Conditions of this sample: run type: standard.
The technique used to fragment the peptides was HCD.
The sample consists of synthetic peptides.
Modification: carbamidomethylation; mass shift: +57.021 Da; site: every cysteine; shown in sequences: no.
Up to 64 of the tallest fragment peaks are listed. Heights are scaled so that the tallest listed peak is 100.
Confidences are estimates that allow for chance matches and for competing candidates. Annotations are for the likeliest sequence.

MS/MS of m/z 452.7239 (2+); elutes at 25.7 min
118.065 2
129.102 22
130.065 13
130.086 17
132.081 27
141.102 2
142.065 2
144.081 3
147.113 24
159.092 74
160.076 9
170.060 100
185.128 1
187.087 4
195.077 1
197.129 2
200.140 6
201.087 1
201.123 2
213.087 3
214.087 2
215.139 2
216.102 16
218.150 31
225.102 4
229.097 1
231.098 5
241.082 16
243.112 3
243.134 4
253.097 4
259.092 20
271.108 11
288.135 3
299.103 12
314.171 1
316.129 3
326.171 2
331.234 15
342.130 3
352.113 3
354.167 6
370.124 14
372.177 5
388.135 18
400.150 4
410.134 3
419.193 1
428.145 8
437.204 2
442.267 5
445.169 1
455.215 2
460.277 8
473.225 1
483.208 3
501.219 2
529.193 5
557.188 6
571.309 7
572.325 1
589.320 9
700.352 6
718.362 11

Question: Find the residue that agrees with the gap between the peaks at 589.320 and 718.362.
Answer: gap=129.042; residue=glutamate (E); residue mass=129.043

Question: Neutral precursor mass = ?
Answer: 903.433 Da, obtained as 2 × (m/z − 1.00728).

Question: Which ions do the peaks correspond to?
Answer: 147.113 = y1+ +K, 218.150 = y2+ +A, 331.234 = y3+ +L, 460.277 = y4+ +E, 589.320 = y5+ +E, 718.362 = y6+ +E, 316.129 = b2+ +WE, 445.169 = b3+ +E, 129.102 = y1-H2O+, 130.086 = y1-NH3+, 200.140 = y2-H2O+, 201.123 = y2-NH3+, 442.267 = y4-H2O+, 571.309 = y5-H2O+, 700.352 = y6-H2O+, 288.135 = a2+, 314.171 = int ELA, 354.167 = int EEL-H2O, 370.124 = int EEE-H2O, 372.177 = int EEL, 388.135 = int EEE, 501.219 = int EEEL, 159.092 = Imm-W

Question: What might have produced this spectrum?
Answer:
1. WEEELAK, probability 99%

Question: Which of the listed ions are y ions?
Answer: y1, y2, y3, y4, y5 and y6.

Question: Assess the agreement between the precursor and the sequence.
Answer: The theoretical m/z is 452.7242, which gives an error of -0.6 ppm.

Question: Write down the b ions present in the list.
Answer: b2 and b3.

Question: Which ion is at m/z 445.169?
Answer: The peak at m/z 445.169 is assigned to b3+, which represents the first 3 residues (WEE), charge 1+.